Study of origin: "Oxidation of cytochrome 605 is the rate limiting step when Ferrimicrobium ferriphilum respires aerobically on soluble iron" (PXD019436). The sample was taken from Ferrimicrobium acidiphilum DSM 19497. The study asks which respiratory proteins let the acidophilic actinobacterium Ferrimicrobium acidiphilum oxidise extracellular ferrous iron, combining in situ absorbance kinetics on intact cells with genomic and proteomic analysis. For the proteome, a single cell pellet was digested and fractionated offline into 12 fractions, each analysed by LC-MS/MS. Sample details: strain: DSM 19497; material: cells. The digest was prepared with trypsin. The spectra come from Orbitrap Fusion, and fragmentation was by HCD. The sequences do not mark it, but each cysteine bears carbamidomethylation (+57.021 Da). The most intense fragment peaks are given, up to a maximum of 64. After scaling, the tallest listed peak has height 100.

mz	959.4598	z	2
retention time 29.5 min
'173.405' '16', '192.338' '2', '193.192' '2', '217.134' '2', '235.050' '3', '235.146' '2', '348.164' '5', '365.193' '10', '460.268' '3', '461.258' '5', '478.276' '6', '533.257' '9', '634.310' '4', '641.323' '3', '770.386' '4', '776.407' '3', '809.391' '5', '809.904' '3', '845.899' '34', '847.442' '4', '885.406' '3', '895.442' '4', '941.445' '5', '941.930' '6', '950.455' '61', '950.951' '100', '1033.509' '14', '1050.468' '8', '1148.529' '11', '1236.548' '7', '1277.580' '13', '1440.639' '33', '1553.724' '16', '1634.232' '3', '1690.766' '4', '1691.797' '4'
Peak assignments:
776.407 y6
847.442 y7
1033.509 y9
1148.529 y10
1277.580 y11
1440.639 y12
1553.724 y13
1690.766 y14
845.899 y14++
365.193 b3
478.276 b4
770.386 b6
885.406 b7
348.164 b3-NH3
460.268 b4-H2O
950.455 prec-H2O++
950.951 prec-NH3++
Ranked matches:
* QVHLYEDGEAMIQQTR | almost certain, 99%
Calculated monoisotopic mass: 1916.9051 Da; Precursor mass error: -0.0 ppm; Share of listed intensity explained: 78%; Species: Ferrimicrobium acidiphilum; Precursor neutral mass: 1916.905 Da